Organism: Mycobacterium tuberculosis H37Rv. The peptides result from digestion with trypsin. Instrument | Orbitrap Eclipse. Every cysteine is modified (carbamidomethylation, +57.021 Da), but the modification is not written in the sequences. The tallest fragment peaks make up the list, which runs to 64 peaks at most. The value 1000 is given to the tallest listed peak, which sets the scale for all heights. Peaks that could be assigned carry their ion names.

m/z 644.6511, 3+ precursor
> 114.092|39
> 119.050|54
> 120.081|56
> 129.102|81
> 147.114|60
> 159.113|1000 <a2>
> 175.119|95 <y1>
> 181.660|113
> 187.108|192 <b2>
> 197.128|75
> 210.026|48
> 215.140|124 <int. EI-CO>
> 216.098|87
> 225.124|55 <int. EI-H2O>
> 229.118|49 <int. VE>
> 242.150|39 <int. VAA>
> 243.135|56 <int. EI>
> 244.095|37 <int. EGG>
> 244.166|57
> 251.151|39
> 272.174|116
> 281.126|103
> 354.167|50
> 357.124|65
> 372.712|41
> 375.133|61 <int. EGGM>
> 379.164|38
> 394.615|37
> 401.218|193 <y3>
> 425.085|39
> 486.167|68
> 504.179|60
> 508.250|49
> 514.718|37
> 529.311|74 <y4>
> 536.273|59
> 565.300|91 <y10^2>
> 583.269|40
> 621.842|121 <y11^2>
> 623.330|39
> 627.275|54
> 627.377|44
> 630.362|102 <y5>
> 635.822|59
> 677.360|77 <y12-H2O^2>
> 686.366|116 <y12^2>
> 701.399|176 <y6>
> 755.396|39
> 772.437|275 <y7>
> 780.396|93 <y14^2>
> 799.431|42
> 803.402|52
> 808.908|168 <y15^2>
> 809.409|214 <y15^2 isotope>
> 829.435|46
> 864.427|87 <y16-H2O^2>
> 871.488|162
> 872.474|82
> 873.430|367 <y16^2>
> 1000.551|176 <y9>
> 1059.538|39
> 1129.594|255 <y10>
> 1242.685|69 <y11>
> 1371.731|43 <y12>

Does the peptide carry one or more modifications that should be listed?
No, there is none to report.

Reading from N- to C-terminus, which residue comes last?
Arginine, symbol R.

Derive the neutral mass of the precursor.
The neutral mass is 1930.931 Da, from (m/z − 1.00728) × 3.

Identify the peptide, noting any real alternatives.
#1 SVEGGMEIEEVAATKPER [0.99]

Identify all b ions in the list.
b2.